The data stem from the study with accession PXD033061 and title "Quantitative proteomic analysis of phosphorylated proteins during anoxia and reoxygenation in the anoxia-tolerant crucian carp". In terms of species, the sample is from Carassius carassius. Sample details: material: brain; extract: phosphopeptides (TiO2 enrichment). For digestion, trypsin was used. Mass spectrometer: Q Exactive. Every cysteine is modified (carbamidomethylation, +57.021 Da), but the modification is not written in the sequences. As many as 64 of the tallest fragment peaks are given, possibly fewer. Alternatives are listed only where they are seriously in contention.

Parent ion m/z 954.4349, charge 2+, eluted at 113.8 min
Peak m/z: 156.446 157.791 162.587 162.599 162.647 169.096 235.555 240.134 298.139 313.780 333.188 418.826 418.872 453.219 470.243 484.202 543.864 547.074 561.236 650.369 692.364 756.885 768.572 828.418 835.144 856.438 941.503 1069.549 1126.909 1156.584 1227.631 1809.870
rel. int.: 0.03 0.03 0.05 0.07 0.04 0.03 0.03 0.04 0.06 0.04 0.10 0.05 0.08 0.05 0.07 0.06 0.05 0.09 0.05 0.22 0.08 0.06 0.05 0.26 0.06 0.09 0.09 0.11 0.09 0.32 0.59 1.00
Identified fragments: 333.19 y3, 470.24 y4, 828.42 y8, 941.50 y9, 1069.55 y10, 1156.58 y11, 1227.63 y12, 692.36 y14++, 756.89 y15++, 453.22 y4-NH3, 298.14 b3-H3PO4, 484.20 b5-H3PO4
Best candidate: S[Phospho]LDEGVASQLGAMVHGTR
Certainty: 0.99
PTMs: phosphorylation on S1
Calculated mass: 1906.8608 Da
Error: -2.9 ppm
Cleavages seen: 9 of 17
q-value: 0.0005
From protein: Far upstream element-binding protein 3-like (LOC113070704, A0A6P6MT97)
Precursor neutral mass: 1906.855 Da